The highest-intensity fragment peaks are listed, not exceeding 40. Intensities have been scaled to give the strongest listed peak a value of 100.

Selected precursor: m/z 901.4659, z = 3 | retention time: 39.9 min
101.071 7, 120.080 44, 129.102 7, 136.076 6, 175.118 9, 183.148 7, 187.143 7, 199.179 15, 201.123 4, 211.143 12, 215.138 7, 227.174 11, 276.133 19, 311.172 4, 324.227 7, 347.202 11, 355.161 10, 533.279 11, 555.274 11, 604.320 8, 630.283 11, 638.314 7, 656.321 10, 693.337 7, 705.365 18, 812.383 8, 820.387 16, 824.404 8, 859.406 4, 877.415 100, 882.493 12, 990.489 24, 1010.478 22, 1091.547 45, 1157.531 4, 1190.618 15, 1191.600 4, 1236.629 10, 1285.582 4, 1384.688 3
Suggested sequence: IIPITQDTPAGEFQVTLGDTAWTAR selected as M+1
Match probability: 0.85
Alternatives: IIPITEDTPAGEFQVTLGDTAWTAR (prob. 0.05)
Theoretical neutral mass: 2700.3759 Da | Matched intensity: 84% | Bonds covered: 14 of 24 | Neutral mass: 2701.376 Da (M+1 peak)
Fragment matches, taking the likeliest candidate: 877.415 -> y8 | 1091.547 -> y10 | 120.080 -> imm(F) | 990.489 -> y9 | 276.133 -> int. FQ | 705.365 -> y6 | 820.387 -> y7 | 199.179 -> a2 | 1190.618 -> y11 | 882.493 -> b8 | 211.143 -> int. IP | 347.202 -> y3 | 555.274 -> int. PITQD | 227.174 -> b2 | 533.279 -> y4 | 630.283 -> int. PAGEFQ | 656.321 -> int. PITQDT | 1236.629 -> b12 | 355.161 -> int. PAGE | 175.118 -> y1 | 604.320 -> y5 | 101.071 -> imm(Q) | 183.148 -> int. IP-CO | 187.143 -> int. IT-CO | 215.138 -> int. IT | 324.227 -> b3 | 859.406 -> y8-H2O | 201.123 -> int. VT

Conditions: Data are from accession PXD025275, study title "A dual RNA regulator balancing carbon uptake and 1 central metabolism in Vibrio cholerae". Taxon: Vibrio cholerae O1 biovar El Tor str. N16961. Sample details: material: cell lysate immunoprecipitate; genotype: wild type with SPA-tagged vcdP over-expression plasmid; treatment: anti-FLAG pull-down; medium: LB; time: mid-log phase. The digesting enzyme was trypsin. Instrument: Q Exactive Plus (fragmentation by HCD).